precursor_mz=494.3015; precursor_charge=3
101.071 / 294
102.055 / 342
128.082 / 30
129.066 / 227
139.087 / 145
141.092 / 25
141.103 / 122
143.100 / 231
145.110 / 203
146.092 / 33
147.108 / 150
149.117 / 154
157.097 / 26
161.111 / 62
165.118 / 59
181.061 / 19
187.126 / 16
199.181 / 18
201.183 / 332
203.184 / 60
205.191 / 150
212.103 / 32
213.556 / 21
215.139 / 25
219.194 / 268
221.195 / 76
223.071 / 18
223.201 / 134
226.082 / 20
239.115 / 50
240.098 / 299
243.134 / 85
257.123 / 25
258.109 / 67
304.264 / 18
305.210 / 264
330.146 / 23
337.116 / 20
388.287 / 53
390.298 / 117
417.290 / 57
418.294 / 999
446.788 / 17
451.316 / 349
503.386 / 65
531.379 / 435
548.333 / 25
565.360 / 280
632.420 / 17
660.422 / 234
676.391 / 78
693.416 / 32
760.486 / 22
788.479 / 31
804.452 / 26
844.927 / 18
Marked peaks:
- y1, 451.32
- y2, 565.36
- y3, 693.42
- b1, 418.29
- b2, 531.38
- b3, 660.42
- b4, 788.48
- y2-NH3, 548.33
- y3-NH3, 676.39
- y4-NH3, 804.45
- a1, 390.30
- a2, 503.39
- a3, 632.42
- a4, 760.49
- Imm-Q, 101.07
- Imm-E, 102.06
- cleaved tag, 305.21
Ranking:
  [iTRAQ8plex]-LLEQQNK[iTRAQ8plex] | high
Modifications: an iTRAQ 8-plex tag on the N-terminus and an iTRAQ 8-plex tag on K7; Precursor mass error: -3.0 ppm; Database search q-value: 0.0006

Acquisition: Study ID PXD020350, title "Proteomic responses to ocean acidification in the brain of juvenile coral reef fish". Sample organism: Acanthochromis polyacanthus. Whole brain proteins from AllPrep flow-through, acetone precipitated, urea lysis, trypsin digestion, Sep-Pak desalting, iTRAQ 8-plex labelling of pooled samples, SCX fractionation into 15 fractions, nanoLC-MS/MS on Q Exactive HF, positive mode, top-10 HCD, three technical replicates. Recorded for this sample: material: whole brain; time: juvenile, 5 weeks old; extract: protein, tryptic peptides, SCX fractionated; mixed channels: control and elevated CO2 (short-term, long-term, inter-generational) for sensitive and tolerant parental phenotypes. The protein sample was treated with trypsin for digestion. The measurements were made on Q Exactive HF.